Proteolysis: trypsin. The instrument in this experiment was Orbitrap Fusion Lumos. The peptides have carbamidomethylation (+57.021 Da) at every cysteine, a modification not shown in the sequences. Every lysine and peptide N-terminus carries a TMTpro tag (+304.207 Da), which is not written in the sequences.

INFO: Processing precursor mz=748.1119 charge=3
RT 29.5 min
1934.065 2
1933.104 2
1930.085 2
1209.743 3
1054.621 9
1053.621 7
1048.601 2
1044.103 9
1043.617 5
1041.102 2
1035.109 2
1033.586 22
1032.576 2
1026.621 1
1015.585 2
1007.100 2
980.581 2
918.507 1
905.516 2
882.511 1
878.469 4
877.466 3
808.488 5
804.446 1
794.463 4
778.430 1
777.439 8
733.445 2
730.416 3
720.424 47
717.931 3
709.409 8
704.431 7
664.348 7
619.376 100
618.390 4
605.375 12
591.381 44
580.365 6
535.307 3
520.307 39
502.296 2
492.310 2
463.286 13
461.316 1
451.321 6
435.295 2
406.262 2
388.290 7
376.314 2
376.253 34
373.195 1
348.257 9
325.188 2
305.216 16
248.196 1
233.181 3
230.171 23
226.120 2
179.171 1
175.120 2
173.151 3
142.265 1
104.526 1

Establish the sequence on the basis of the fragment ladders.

The neutral mass calculated from the precursor m/z 748.1119 and charge 3+ is 2241.314 Da.

From the C-terminus, the y series, with water plus one proton (19.018) as its origin:
y1 451.321: +432.303 = K(+304.21)
y2 580.365: +129.044 = E
y3 709.409: +129.044 = E
y4 808.488: +99.079 = V
y6 1033.586: +225.098 = a mass that would fit P + Q
Delta (MH+ - last y): 1208.74 = unidentified residues

The b-ion series, read from the N-terminus, with a start of 1.007 (one proton):
b1 406.262: +405.255 = T with the terminal +304.21
b2 535.307: +129.045 = E
b3 664.348: +129.041 = E
b4 777.439: +113.091 = L/I
b5 1209.743: +432.304 = K(+304.21)

Result: TEELK<225.098>VEEK, incomplete where a mass is shown. Each L may be isoleucine.

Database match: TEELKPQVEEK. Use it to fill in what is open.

- PQ: calculated 225.111, observed 225.098
Total: 2241.304 Da calculated, 2241.314 Da from the precursor.

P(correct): 0.99
Peaks accounted for: {"305.216": "cleaved tag", "406.262": "b1", "451.321": "y1", "535.307": "b2", "580.365": "y2", "605.375": "b5++", "664.348": "b3", "709.409": "y3", "717.931": "b7++", "733.445": "y7++", "777.439": "b4", "808.488": "y4", "1015.585": "y6-H2O", "1033.586": "y6", "1209.743": "b5"}